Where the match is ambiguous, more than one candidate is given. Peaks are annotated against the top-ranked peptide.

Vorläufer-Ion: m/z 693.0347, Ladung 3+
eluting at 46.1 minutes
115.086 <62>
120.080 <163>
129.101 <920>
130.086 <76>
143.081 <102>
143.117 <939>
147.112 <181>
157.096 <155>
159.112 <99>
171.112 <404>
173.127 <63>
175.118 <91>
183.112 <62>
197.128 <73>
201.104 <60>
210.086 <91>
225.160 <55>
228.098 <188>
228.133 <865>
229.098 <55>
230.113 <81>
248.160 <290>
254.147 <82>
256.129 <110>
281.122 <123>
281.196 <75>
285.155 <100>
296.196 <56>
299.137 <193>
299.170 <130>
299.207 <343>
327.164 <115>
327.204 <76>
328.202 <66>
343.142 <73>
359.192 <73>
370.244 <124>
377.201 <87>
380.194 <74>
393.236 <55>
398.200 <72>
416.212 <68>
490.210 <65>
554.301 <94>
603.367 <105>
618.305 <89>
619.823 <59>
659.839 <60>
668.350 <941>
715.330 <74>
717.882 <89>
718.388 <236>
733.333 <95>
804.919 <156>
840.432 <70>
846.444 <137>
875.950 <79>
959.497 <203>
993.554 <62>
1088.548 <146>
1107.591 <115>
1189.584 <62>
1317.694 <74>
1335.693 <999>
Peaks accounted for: 115.086 (int. AA-CO), 120.080 (imm. F), 129.101 (y1-H2O), 130.086 (y1-NH3), 143.081 (int. AA), 143.117 (a2), 147.112 (y1), 157.096 (int. GV), 171.112 (b2), 197.128 (int. VP), 201.104 (int. PM-CO), 228.133 (b3), 229.098 (int. PM), 230.113 (int. AAS), 248.160 (y2), 299.170 (int. GVAA), 299.207 (a4), 327.204 (b4), 343.142 (int. PMN), 359.192 (y3-H2O), 377.201 (y3), 490.210 (int. PMNF), 554.301 (y9^2+), 603.367 (y5), 618.305 (int. PMNFK), 619.823 (y10^2+), 659.839 (y11-NH3^2+), 668.350 (y11^2+), 717.882 (y12^2+), 718.388 (y6), 733.333 (int. PMNFKD), 804.919 (y14^2+), 840.432 (y15^2+), 875.950 (y16^2+), 993.554 (y8), 1107.591 (y9), 1335.693 (y11)
Likeliest peptide: GIGVAASSVPMNFKDLIETK
Confidence: very high, 99%
Next best: none found
PTMs: none
Elemental formula: C92H153N23O29S
Intensity explained: 76%
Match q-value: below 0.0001
Protein's organism: Homo sapiens
Order not fixed by the main ion series: G1-I2, F13-K14

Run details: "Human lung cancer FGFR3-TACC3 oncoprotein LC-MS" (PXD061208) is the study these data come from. The sample is from Homo sapiens. The study looks for interaction partners that may mediate oncogenesis driven by the FGFR3-TACC3 fusion in lung cancer. FLAG immunoprecipitates from A549 cells expressing FGFR3 or one of two FGFR3-TACC3 fusion variants (FTS, FTL) were analysed by label-free quantitative proteomics. The proteins had been digested by trypsin. Mass spectrometer Orbitrap Exploris 480, fragmentation HCD.